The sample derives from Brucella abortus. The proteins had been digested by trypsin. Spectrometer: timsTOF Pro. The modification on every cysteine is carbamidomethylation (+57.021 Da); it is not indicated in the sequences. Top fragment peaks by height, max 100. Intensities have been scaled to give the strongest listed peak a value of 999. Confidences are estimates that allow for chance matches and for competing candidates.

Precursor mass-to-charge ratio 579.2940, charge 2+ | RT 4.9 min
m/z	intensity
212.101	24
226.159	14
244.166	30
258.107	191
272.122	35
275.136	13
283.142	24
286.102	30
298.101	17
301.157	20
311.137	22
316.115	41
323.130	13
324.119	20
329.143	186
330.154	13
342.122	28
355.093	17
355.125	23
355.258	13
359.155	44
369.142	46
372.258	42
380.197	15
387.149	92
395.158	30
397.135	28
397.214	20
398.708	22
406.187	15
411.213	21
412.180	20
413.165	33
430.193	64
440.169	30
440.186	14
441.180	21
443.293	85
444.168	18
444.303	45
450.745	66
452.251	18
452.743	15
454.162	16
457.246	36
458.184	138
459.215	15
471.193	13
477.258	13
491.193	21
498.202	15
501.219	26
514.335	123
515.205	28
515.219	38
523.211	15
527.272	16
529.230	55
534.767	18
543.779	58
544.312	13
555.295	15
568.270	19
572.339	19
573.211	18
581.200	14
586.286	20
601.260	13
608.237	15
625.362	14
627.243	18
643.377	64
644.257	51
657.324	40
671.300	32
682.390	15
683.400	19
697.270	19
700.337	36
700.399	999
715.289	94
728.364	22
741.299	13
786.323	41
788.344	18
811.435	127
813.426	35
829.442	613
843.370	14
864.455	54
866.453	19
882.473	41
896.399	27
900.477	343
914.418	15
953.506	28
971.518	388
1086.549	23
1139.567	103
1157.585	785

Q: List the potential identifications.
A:
1) ADAAEGEAAKPK (near certain)

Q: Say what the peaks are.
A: y2 +PK = 244.166, y3 +K = 372.258, y4 +A = 443.293, y5 +A = 514.335, y6 +E = 643.377, y7 +G = 700.399, y8 +E = 829.442, y9 +A = 900.477, y9++ = 450.745, y10 +A = 971.518, y11 +D = 1086.549, y11++ = 543.779, b3 +ADA = 258.107, b4 +A = 329.143, b5 +E = 458.184, b6 +G = 515.205, b7 +E = 644.257, b8 +A = 715.289, b9 +A = 786.323, b10 +K = 914.418, y6-H2O = 625.362, y7-H2O = 682.390, y8-H2O = 811.435, y9-H2O = 882.473, y10-H2O = 953.506, y10-H2O++ = 477.258, y11-H2O++ = 534.767, b4-H2O = 311.137, b5-H2O = 440.186, b8-H2O = 697.270, b10-H2O = 896.399, a5 = 430.193, p = 1157.585, int. AAE = 272.122, int. EGE-H2O = 298.101, int. EGE = 316.115, int. DAAE = 387.149